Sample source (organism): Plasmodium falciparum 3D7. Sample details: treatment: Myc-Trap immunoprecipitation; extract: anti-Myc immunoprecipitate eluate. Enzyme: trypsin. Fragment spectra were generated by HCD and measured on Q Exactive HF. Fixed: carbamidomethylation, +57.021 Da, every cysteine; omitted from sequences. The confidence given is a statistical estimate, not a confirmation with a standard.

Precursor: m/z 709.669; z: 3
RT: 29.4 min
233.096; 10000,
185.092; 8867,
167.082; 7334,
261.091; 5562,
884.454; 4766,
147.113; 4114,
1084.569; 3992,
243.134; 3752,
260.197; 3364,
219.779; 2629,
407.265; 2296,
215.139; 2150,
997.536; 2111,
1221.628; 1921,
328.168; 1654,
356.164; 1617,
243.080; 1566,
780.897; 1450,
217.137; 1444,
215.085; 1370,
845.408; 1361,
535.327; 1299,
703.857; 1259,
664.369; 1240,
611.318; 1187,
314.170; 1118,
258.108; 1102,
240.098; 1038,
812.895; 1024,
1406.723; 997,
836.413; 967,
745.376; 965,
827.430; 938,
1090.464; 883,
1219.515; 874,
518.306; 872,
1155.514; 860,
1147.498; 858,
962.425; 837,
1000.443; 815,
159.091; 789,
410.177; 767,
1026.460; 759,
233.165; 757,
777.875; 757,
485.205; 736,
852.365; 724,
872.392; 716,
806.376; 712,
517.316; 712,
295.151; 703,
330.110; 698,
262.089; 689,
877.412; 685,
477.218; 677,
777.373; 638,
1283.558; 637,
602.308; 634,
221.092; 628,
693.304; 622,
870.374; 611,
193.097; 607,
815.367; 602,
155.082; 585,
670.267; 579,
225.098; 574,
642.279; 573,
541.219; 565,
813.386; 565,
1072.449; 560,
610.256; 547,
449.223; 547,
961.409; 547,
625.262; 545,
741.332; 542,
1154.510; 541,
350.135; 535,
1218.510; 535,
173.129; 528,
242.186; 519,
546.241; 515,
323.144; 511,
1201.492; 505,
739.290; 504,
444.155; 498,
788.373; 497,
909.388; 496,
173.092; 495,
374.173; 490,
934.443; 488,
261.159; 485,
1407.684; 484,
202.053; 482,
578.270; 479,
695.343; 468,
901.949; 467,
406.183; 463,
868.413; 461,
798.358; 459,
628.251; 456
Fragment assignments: y_1 at 147.113, y_2 at 260.197, y_3 at 407.265, y_4 at 535.327, y_5 at 664.369, y_6 at 827.430, y_7 at 884.454, y_8 at 997.536, y_9 at 1084.569, y_10 at 1221.628, y_10++ at 611.318, y_13++ at 703.857, y_14++ at 777.373, y_15++ at 812.895, y_16++ at 877.412, b_2 at 261.091, b_3 at 374.173, y_2-H2O at 242.186, y_4-H2O at 517.316, y_10-H2O++ at 602.308, y_13-NH3++ at 695.343, y_14-CH4SO++ at 745.376, y_15-CH4SO++ at 780.897, y_16-H2O++ at 868.413, b_2-H2O at 243.080, b_3-H2O at 356.164, b_4-H2O at 485.205, b_16-NH3++ at 852.365, a_2 at 233.096, int. GY-CO at 193.097, int. IE-CO at 215.139, int. GY at 221.092, int. HS at 225.098, int. FL-CO at 233.165, int. EQ-H2O at 240.098, int. IE at 243.134, int. EQ at 258.108, int. FL at 261.159, int. IEA at 314.170, int. GGAH at 323.144, int. GYE at 350.135, y_14++ iso1 at 777.875
Possible peptides:
- EMIEAM[Oxidation]GGAHSIGYEQFLK | 99%
Calculated mass: 2125.9813 Da | Intensity explained: 56% | Bonds covered: 15 of 18 | Measured neutral mass: 2125.985 Da | Residues the ladder does not order: E1-M2, G7-A9